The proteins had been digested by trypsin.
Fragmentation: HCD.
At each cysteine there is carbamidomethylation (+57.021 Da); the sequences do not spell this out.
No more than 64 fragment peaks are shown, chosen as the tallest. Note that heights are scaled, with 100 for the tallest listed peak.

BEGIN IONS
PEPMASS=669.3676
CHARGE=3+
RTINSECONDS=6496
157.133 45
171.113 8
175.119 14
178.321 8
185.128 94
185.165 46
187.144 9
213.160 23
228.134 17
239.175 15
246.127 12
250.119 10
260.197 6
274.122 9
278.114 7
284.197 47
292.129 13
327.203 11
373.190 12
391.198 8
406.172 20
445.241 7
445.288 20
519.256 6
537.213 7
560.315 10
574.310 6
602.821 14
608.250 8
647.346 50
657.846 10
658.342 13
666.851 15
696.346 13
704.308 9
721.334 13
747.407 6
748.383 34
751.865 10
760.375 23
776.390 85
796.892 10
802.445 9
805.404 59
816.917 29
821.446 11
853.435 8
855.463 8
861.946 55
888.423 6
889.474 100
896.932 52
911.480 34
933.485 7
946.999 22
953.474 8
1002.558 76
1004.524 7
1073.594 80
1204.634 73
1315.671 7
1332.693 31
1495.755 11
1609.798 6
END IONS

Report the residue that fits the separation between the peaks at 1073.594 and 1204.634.
Peak-to-peak difference 131.040; matches methionine (M), residue mass 131.040.

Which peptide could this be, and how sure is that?
IAVLNYQMALLESDAAKR
Confidence in the match: 90%

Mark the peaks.
889.474 (y8), 185.128 (b2), 776.390 (y7), 1073.594 (y10), 1002.558 (y9), 1204.634 (y11), 805.404 (y14^2), 861.946 (y15^2), 647.346 (y6), 284.197 (b3), 185.165 (int(VL-CO)), 157.133 (a2), 748.383 (y13^2), 911.480 (y16^2), 1332.693 (y12), 213.160 (int(VL)), 946.999 (y17^2), 445.288 (y4), 406.172 (int(NYQ)), 228.134 (int(LN)), 666.851 (y12^2), 602.821 (y11^2), 175.119 (y1), 292.129 (int(YQ)), 658.342 (y12-NH3^2), 1495.755 (y13), 327.203 (int(VLN)), 560.315 (y5), 250.119 (int(NY-CO)), 657.846 (y12-H2O^2), 796.892 (y14-NH3^2), 802.445 (b7), 391.198 (int(LNY)), 171.113 (int(AV)), 853.435 (y15-NH3^2), 1004.524 (b9), 1315.671 (y12-NH3), 933.485 (b8), 445.241 (y8^2), 278.114 (int(NY)), 537.213 (int(NYQM)), 519.256 (int(LNYQ)), 1609.798 (y14)

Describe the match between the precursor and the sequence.
theoretical_mz=669.3628; error=+7.1 ppm.

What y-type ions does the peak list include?
y1, y4, y5, y6, y7, y8, y9, y10, y11, y12, y13, y14, y15, y16 and y17.